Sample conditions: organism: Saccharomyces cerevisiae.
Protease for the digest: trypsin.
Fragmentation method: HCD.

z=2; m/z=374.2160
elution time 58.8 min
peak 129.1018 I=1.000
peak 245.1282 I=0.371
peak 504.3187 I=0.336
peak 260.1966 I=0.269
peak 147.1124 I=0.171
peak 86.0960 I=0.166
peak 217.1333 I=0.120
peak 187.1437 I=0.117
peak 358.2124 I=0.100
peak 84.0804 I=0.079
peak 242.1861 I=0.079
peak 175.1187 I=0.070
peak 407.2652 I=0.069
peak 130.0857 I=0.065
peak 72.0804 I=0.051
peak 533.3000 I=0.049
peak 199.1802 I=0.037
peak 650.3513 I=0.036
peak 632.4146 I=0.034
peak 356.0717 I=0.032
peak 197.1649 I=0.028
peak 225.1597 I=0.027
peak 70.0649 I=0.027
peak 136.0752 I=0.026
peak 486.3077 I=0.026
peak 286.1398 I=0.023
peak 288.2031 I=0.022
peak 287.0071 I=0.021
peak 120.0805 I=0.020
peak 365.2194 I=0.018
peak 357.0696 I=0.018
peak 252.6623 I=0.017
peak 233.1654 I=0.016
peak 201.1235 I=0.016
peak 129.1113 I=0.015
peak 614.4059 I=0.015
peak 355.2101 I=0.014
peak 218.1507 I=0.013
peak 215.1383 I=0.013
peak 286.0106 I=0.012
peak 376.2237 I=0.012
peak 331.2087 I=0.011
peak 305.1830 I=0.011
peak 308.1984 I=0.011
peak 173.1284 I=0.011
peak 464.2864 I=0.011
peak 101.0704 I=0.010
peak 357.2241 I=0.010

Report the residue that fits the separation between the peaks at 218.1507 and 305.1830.
The gap is 87.0323, which matches serine (S), residue mass 87.0320.

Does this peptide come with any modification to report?
No, none to report.

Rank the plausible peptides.
1. TLLDSAK (0.90)

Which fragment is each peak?
84.08 immonium K-NH3; 86.10 immonium L/I; 129.10 y1-H2O; 130.09 y1-NH3; 147.11 y1; 187.14 a2; 201.12 y2-NH3; 215.14 b2; 218.15 y2; 305.18 y3; 533.30 y5
Probable second peptide in the scan: VGEVFAK/2 at m/z 375.21, with 286.14 b3; 365.22 y3; 464.29 y4; 650.35 y6